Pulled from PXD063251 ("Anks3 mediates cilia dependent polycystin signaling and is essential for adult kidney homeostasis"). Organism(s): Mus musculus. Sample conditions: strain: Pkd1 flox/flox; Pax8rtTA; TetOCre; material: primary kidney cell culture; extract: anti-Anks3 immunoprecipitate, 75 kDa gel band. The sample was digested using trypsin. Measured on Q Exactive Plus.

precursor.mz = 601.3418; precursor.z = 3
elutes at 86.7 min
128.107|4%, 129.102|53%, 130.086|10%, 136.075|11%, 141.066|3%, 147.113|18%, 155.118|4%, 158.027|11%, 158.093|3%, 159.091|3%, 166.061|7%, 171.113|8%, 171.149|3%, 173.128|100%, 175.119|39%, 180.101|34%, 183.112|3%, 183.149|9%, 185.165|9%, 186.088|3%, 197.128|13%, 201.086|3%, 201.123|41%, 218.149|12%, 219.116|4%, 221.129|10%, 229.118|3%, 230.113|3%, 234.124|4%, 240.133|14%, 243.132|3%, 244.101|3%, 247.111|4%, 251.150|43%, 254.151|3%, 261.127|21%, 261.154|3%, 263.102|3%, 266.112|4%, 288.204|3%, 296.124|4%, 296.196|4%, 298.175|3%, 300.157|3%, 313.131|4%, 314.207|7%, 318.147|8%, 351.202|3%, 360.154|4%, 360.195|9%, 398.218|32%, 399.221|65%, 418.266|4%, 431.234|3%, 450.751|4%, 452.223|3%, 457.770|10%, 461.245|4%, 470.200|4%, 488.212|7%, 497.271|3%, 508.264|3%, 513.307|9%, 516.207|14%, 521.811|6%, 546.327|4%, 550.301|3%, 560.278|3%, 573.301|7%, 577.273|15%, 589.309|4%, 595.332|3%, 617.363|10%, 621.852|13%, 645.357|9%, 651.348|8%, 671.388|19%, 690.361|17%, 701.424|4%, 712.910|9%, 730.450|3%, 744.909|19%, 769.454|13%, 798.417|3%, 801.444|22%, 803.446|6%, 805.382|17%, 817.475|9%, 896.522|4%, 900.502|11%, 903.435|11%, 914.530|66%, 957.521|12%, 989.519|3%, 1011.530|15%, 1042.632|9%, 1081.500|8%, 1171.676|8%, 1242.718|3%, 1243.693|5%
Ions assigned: 147.113 y1 +K, 218.149 y2 +A, 418.266 y4 +SI, 546.327 y5 +Q, 617.363 y6 +A, 730.450 y7 +L, 817.475 y8 +S, 914.530 y9 +P, 457.770 y9++, 1042.632 y10 +K, 521.811 y10++, 1171.676 y11 +E, 1242.718 y12 +A, 621.852 y12++, 671.388 y13++ +V, 744.909 y14++ +M[+15.9949], 801.444 y15++ +L, 201.123 b2 +TV, 314.207 b3 +L, 461.245 b4 +M[+15.9949], 129.102 y1-H2O, 130.086 y1-NH3, 896.522 y9-H2O, 513.307 y10-NH3++, 712.910 y14-CH4SO++, 769.454 y15-CH4SO++, 183.112 b2-H2O, 296.196 b3-H2O, 173.128 a2, 595.332 parent-H2O+++, 298.175 internal-PSL, 300.157 internal-VAE, 318.147 internal-M[+15.9949]VA, 360.195 internal-VLM[+15.9949], 431.234 internal-LM[+15.9949]VA, 497.271 internal-PSLAQ
Assignment: TVLM[+15.9949]VAEKPSLAQSIAK
Estimated probability: 0.99
Competing matches: nothing close
Molecular formula: C79H140N20O25S | Theoretical neutral mass: 1801.0019 Da | Share of listed intensity explained: 46% | Backbone bonds with an ion: 14 of 16 | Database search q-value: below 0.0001 | Protein's organism: Mus musculus | Observed mass: 1801.004 Da